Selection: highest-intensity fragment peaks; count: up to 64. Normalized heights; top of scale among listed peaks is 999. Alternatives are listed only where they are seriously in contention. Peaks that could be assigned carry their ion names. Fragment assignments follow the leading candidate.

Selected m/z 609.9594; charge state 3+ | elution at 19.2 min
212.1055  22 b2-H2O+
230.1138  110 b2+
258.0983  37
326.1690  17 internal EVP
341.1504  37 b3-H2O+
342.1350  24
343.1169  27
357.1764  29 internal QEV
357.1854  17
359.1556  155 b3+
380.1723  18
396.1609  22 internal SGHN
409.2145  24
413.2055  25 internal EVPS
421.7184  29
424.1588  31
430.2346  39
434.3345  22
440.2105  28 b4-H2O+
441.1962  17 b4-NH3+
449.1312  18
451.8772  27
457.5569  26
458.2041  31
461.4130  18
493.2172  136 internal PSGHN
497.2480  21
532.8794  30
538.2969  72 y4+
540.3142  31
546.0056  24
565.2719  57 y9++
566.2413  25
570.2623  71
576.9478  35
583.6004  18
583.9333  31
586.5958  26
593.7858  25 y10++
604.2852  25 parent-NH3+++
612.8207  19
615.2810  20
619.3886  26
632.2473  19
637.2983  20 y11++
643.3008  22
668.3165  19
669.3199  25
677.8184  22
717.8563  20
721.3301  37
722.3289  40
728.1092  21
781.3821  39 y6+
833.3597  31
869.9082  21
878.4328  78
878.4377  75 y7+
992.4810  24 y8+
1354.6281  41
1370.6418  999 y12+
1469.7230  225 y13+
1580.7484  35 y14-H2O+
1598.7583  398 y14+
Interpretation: TQEVPSGHNPQDYVTR (confidence 99%)
Mods: none | Elemental formula: C77H118N24O28 | Error: +0.9 ppm | Bond coverage: 10 of 15 | Protein's organism: Brucella abortus | Precursor neutral mass: 1826.856 Da

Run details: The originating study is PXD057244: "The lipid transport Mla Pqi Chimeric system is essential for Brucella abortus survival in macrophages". This sample is of Brucella abortus origin. Sample details: material: cell lysate; extract: Strep-tag affinity pull-down of MpcA (MagStrep XT beads). Protease used: trypsin. Source instrument: timsTOF Pro.